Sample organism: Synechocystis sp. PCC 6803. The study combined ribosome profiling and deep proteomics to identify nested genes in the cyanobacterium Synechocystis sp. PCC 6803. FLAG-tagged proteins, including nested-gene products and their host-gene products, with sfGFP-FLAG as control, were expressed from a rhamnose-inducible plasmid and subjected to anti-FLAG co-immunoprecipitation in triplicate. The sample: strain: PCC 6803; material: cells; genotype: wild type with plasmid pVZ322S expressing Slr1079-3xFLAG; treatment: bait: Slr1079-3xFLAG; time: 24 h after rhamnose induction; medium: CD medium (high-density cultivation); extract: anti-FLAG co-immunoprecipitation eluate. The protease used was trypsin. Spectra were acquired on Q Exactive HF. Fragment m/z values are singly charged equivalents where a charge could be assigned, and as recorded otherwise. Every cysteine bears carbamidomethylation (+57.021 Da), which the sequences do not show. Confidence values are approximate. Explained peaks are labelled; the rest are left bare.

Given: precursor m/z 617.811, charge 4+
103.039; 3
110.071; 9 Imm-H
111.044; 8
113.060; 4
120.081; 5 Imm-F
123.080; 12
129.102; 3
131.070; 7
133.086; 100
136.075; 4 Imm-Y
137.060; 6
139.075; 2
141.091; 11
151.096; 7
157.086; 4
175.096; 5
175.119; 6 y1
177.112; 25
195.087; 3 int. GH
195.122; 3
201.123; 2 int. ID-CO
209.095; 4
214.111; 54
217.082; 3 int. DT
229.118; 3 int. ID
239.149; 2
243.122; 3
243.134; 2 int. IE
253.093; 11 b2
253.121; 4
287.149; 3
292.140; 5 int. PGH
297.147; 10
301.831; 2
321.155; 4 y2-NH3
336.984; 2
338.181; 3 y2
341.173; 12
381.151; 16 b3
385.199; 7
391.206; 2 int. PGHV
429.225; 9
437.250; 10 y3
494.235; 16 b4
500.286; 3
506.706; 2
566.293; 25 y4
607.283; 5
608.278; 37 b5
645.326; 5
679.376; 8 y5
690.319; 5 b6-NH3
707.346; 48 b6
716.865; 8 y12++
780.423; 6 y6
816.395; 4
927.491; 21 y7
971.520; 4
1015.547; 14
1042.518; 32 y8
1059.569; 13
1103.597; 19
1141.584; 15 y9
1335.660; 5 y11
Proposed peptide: DHQLNVIDTPGHVDFTIEVYR (secure, 99%)
Elemental formula: C110H166N30O35
Calculated mass: 2467.2132 Da
Bonds covered: 16 of 20
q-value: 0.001
Source protein: Elongation factor G 1 (fusA, P28371)
Protein positions: 72-92
Organism: Synechocystis sp.
Neutral mass: 2467.215 Da